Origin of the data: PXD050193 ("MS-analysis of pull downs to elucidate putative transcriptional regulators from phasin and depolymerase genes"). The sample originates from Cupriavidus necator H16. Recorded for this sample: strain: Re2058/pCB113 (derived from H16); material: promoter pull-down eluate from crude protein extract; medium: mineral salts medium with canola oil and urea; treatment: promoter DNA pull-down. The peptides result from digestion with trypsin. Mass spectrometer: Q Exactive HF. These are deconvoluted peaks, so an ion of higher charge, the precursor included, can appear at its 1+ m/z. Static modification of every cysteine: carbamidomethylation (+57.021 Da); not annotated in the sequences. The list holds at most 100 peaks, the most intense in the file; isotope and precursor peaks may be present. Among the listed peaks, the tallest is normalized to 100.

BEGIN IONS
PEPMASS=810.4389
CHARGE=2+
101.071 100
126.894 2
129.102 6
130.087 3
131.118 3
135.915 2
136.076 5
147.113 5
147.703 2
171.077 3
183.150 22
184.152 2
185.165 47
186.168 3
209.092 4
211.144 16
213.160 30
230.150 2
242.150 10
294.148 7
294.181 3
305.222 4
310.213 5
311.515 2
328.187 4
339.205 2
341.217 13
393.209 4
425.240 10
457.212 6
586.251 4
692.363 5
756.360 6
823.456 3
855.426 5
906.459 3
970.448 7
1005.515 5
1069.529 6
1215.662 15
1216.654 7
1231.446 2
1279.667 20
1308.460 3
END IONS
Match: VLQPIVDVGLEYM[+15.9949]K
Probability correct: 99%
PTMs: oxidation on M13 | Elemental formula: C74H122N16O22S | Calculated monoisotopic mass: 1618.8640 Da | Mass error: -0.5 ppm | Backbone bonds with an ion: 10 of 13 | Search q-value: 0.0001 | Source protein: UvrABC system protein A (uvrA2, Q0K0W6) | Protein positions: 843-856 | Organism: Cupriavidus necator | Order not shown by the fragments: V1-L2, P4-I5, G9-L10
Matched peaks: 101.071: imm(Q), 129.102: y1-H2O, 130.087: y1-NH3, 136.076: imm(Y), 147.113: y1, 183.150: int(PI-CO), 184.152: int(PI-CO) iso1, 185.165: a2, 186.168: a2 iso1, 211.144: int(PI), 213.160: b2, 230.150: y2-CH4SO, 242.150: int(LQ), 294.148: y2, 310.213: int(PIV), 328.187: int(IVD), 339.205: int(LQP), 341.217: b3, 425.240: int(PIVD), 457.212: y3, 586.251: y4, 692.363: y6-CH4SO, 756.360: y6, 855.426: y7, 906.459: y8-CH4SO, 970.448: y8, 1069.529: y9, 1215.662: y11-CH4SO, 1279.667: y11